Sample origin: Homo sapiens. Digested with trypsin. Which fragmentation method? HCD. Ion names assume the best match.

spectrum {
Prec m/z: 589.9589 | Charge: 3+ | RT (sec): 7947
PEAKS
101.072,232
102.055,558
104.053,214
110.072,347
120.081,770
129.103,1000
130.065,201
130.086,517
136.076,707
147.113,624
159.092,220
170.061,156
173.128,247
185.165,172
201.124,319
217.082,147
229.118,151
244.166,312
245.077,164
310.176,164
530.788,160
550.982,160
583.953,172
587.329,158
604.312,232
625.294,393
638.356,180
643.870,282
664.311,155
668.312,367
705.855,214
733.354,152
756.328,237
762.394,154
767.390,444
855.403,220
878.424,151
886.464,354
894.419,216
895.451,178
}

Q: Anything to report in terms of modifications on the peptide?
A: Nope.

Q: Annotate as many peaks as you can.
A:
147.113	y1 +K
310.176	y2 +Y
638.356	y5 +AEK
767.390	y6 +E
895.451	y7 +Q
705.855	y11 2+
762.394	y12 2+ +I
245.077	b2 +ED
129.103	y1-H2O
130.086	y1-NH3
878.424	y7-NH3
625.294	b5-H2O
756.328	b6-H2O
855.403	b7-H2O
102.055	a1
217.082	a2
583.953	precursor-H2O 3+
201.124	internal-DI-CO
229.118	internal-DI
101.072	imm Q
104.053	imm M
136.076	imm Y

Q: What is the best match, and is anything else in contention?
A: EDIERMVQEAEKYK, secure, 99%

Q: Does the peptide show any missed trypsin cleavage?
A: The count is 2, after R5 and K12.